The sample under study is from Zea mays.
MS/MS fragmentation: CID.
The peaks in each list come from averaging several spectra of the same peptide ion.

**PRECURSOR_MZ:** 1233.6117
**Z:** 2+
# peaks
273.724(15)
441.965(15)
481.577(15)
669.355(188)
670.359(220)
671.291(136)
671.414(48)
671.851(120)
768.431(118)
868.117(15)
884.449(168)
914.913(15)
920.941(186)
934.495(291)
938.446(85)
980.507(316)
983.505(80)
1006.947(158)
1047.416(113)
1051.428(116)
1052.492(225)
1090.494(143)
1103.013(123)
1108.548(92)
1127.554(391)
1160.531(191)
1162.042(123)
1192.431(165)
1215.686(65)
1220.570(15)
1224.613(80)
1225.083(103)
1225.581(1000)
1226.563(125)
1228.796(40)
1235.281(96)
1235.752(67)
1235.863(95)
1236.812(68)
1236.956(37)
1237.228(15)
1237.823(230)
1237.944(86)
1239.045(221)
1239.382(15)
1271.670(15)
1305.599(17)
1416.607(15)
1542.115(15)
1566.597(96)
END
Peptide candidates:
1) NVIIWGNHSSSQYPDVNHATVK - 0.90
Mods: none
Elemental formula: C109H164N32O34
Protein: Malate dehydrogenase, cytoplasmic (Q08062)
Residues: 181-202
Residues whose order the peaks leave open: N1-W5, G6-H8, Q12-Y13, P14-D15, N17-V21
Annotation: {"y6+": 669.355, "y7+": 768.431, "y17++": 920.941, "b8+": 934.495, "y9+": 980.507, "b10-H2O+": 1090.494, "b10+": 1108.548, "b21++": 1160.531, "precursor-H2O++": 1224.613, "precursor-NH3++": 1225.083, "y11+": 1271.670, "b12-H2O+": 1305.599}